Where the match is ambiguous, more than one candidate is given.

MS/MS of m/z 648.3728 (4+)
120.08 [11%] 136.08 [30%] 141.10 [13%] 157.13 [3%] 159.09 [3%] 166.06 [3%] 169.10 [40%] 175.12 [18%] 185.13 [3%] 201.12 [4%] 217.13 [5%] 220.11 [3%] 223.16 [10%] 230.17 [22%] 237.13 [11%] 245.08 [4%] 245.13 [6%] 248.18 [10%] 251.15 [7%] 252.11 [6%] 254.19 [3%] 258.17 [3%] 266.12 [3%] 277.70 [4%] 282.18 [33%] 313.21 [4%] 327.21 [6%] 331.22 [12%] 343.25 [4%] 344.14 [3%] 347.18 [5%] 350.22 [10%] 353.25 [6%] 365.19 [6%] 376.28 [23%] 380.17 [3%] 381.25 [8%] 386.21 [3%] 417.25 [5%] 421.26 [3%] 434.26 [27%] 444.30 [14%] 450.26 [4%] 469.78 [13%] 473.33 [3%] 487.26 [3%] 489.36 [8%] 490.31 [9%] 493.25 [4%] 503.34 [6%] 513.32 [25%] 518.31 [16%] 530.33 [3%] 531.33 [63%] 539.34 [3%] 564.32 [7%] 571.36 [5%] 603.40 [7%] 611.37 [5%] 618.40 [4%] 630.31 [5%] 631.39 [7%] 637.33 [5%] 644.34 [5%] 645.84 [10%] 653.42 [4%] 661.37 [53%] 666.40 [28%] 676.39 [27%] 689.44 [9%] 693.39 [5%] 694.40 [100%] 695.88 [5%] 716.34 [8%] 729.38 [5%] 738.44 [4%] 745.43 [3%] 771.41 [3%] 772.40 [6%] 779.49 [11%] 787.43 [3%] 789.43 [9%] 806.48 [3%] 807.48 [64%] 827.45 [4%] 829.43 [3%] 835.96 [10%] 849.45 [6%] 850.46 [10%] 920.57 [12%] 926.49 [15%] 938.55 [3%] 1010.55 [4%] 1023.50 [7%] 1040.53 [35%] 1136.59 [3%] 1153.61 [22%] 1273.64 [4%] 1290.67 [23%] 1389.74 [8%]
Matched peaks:
mz,ion
175.12,y1
417.25,y3
564.32,y4
661.37,y5
789.43,y6
926.49,y7
1040.53,y8
1153.61,y9
1290.67,y10
645.84,y10²⁺
1389.74,y11
787.43,y13²⁺
835.96,y14²⁺
331.22,b1
444.30,b2
531.33,b3
694.40,b4
807.48,b5
920.57,b6
676.39,b16³⁺
644.34,y5-NH3
771.41,y6-H2O
772.40,y6-NH3
386.21,y6-H2O²⁺
1023.50,y8-NH3
1136.59,y9-NH3
1273.64,y10-NH3
637.33,y10-NH3²⁺
827.45,y14-NH3²⁺
513.32,b3-H2O
503.34,a3
666.40,a4
779.49,a5
141.10,int. PA-CO
157.13,int. AI-CO
169.10,int. PA
185.13,int. AI
201.12,int. LS
217.13,int. PF-CO
223.16,int. HI-CO
237.13,int. VH
245.13,int. PF
251.15,int. HI
252.11,int. NH
266.12,int. HQ
282.18,int. LPA
350.22,int. IVH
365.19,int. HIN
380.17,int. NHQ
381.25,int. PAIV
421.26,int. AIVH
487.26,int. PFLE
493.25,int. INHQ
518.31,int. PAIVH
631.39,int. PAIVHI
120.08,imm(F)
136.08,imm(Y)
230.17,whole tag
Sequence: (tmt)-TLSYLLPAIVHINHQPFLER - confident, 99%
Formula: C119[13C]4H193N30[15N]O30 | Backbone bonds with an ion: 17 of 19 | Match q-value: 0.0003 | From protein: Probable ATP-dependent RNA helicase DDX5 (DDX5, P17844) | Neutral mass: 2589.462 Da

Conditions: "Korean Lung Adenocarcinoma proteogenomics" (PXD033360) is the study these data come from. Taxon: Homo sapiens. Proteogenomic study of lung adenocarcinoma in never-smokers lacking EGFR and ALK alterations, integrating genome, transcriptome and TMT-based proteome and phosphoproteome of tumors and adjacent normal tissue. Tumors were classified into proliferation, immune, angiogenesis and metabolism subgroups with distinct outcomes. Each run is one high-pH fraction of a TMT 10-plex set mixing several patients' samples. Experimental condition: material: lung tissue; clinical group: never-smoker lung adenocarcinoma without EGFR or ALK alteration; extract: tryptic peptides, high-pH reversed-phase fraction, global proteome; fraction: 14. Proteins were digested with trypsin. Tandem mass spectra were obtained on Q Exactive by means of HCD fragmentation.